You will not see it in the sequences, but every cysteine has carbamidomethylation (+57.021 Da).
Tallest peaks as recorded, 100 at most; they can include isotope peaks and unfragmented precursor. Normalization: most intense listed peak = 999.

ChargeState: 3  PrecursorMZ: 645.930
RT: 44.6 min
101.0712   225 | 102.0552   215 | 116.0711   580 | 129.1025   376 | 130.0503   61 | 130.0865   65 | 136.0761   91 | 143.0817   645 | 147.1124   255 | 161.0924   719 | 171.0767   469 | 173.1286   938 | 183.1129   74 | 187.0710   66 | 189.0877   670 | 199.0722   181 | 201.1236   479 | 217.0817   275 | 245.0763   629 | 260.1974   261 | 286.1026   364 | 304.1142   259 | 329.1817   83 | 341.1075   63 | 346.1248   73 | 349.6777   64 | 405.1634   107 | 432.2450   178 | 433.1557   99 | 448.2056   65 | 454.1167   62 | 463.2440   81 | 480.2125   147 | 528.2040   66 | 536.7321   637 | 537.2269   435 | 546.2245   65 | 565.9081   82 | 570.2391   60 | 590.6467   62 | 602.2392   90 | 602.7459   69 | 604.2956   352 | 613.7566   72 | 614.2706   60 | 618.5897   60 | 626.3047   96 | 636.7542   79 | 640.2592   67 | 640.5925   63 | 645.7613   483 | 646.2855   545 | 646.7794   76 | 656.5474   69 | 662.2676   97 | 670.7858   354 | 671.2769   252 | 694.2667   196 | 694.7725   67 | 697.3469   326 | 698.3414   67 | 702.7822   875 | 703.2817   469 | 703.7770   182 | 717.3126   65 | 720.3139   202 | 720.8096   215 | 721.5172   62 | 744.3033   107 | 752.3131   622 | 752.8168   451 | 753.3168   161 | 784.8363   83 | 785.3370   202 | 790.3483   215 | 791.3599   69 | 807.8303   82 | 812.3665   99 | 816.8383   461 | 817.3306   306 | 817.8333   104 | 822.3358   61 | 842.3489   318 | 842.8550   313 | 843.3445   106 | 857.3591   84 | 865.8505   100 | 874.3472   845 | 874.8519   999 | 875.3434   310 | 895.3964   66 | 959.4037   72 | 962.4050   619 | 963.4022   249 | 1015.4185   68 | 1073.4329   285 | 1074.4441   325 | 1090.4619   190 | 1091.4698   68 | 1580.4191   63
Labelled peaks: 147.1124 [y1], 463.2440 [y3], 626.3047 [y4], 697.3469 [y5], 812.3665 [y6], 959.4037 [y7], 480.2125 [y7^2], 1074.4441 [y8], 602.2392 [y9^2], 702.7822 [y11^2], 752.3131 [y12^2], 816.8383 [y13^2], 874.3472 [y14^2], 189.0877 [b2], 304.1142 [b3], 433.1557 [b4], 129.1025 [y1-18], 130.0865 [y1-17], 448.2056 [y7-64^2], 570.2391 [y9-64^2], 636.7542 [y10-18^2], 694.2667 [y11-17^2], 720.3139 [y12-64^2], 784.8363 [y13-64^2], 807.8303 [y13-18^2], 842.3489 [y14-64^2], 865.8505 [y14-17^2], 171.0767 [b2-18], 286.1026 [b3-18], 161.0924 [a2], 405.1634 [a4], 640.2592 [prec-17^3], 346.1248 [internal TDE], 102.0552 [immonium E], 136.0761 [immonium Y], 602.7459 [y9^2+i], 640.5925 [prec-17^3+i], 694.7725 [y11-17^2+i], 703.2817 [y11^2+i], 703.7770 [y11^2+2i], 720.8096 [y12-64^2+i], 752.8168 [y12^2+i], 753.3168 [y12^2+2i], 842.8550 [y14-64^2+i], 874.8519 [y14^2+i]
Leading candidate: STDEVNSEDM[Oxidation]DAYCRK
Confidence: secure, 99%
Backbone bonds with an ion: 12 of 15 | Protein: Integrin beta-1 (ITGB1, P05556) | Organism: Homo sapiens | Measured neutral mass: 1934.768 Da
Looks chimeric with: SIQGDGEGDGDLK (2+), giving 201.1236 [b2], 260.1974 [y2], 329.1817 [b3], 432.2450 [y4], 604.2956 [y6], 962.4050 [y10], 1090.4619 [y11]

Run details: Sample source (organism): Homo sapiens. The sample: material: colorectal tissue, microdissected cells (FFPE); clinical group: cancer. Fragment ions were generated by HCD.